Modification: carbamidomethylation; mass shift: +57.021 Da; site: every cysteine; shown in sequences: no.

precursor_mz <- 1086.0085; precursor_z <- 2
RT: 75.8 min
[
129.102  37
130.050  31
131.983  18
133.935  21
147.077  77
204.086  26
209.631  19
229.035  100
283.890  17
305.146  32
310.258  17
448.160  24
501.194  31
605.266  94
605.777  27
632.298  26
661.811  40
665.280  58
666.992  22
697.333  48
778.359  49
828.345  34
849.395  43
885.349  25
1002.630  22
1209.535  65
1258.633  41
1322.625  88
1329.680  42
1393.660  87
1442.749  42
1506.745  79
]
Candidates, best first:
1) KSFCSM[Oxidation]AGPNLIAIGSSESAQ: high
Modified residues: oxidation on M6; Backbone bonds with an ion: 7 of 20; Protein's organism: Homo sapiens; Precursor neutral mass: 2170.002 Da; Residues the ladder does not order: K1-A7, G8-L11, G15-E18, S19-A20
Matched peaks:
* 147.077 = y1
* 305.146 = y3
* 665.280 = y7
* 778.359 = y8
* 849.395 = y9
* 828.345 = b7
* 1209.535 = b11
* 1322.625 = b12
* 661.811 = b12++
* 1393.660 = b13
* 697.333 = b13++
* 1506.745 = b14
* 130.050 = y1-NH3
* 1258.633 = b12-CH4SO
* 1442.749 = b14-CH4SO

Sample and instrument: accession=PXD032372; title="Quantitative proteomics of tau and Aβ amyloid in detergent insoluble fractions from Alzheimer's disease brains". Source organism: Homo sapiens. The sample: material: frontal cortex; clinical group: Alzheimer's disease. Protein cleavage by Lys-N. The instrument in this experiment was Orbitrap Eclipse; ions were fragmented by HCD.